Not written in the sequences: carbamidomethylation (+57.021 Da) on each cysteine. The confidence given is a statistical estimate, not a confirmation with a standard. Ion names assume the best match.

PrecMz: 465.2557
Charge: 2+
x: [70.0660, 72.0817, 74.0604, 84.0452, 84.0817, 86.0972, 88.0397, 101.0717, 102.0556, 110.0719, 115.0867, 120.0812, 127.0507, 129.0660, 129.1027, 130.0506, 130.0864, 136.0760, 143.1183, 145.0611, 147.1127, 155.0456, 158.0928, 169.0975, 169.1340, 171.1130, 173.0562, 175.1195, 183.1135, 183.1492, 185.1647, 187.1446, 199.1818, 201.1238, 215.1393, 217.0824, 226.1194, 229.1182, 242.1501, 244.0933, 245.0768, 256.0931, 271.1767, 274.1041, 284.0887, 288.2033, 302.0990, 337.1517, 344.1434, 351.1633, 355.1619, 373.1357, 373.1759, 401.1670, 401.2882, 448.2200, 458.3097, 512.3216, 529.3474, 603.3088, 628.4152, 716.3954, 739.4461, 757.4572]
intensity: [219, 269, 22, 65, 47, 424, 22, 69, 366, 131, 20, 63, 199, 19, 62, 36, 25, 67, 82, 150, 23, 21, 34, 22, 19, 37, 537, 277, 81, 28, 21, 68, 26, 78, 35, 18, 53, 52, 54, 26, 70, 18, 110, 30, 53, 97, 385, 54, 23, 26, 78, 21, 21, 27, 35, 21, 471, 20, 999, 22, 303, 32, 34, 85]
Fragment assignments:
175.1195,y1 +R
288.2033,y2 +I
401.2882,y3 +I
458.3097,y4 +G
529.3474,y5 +A
628.4152,y6 +V
757.4572,y7 +E
173.0562,b2 +GD
302.0990,b3 +E
401.1670,b4 +V
158.0928,y1-NH3
271.1767,y2-NH3
512.3216,y5-NH3
739.4461,y7-H2O
155.0456,b2-H2O
284.0887,b3-H2O
145.0611,a2
274.1041,a3
373.1759,a4
101.0717,int. AG-CO
129.0660,int. AG
143.1183,int. VA-CO
171.1130,int. VA
201.1238,int. EV-CO
217.0824,int. DE-CO
229.1182,int. EV
242.1501,int. AGI
245.0768,int. DE
344.1434,int. DEV
72.0817,immonium V
84.0452,immonium E-H2O
86.0972,immonium L/I
88.0397,immonium D
102.0556,immonium E
Proposed peptide: GDEVAGIIR, probability 0.99
Calculated mass: 928.4978 Da | Mass error: -1.0 ppm | Share of listed intensity explained: 77% | Backbone bonds with an ion: 7 of 8 | Source protein: Sugar epimerase YhfK (yhfK, A0ABY3Z3Z5) | Protein's organism: Streptomyces rimosus | Observed mass: 928.497 Da | Order not fixed by the main ion series: G1-D2

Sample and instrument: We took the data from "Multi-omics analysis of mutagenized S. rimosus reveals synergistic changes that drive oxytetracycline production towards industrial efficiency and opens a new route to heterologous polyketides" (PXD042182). The sample originates from Streptomyces rimosus subsp. rimosus. Sample conditions: material: cells. Protease used: trypsin. Instrument: Q Exactive HF. Note that fragments of known charge are reported as if singly charged.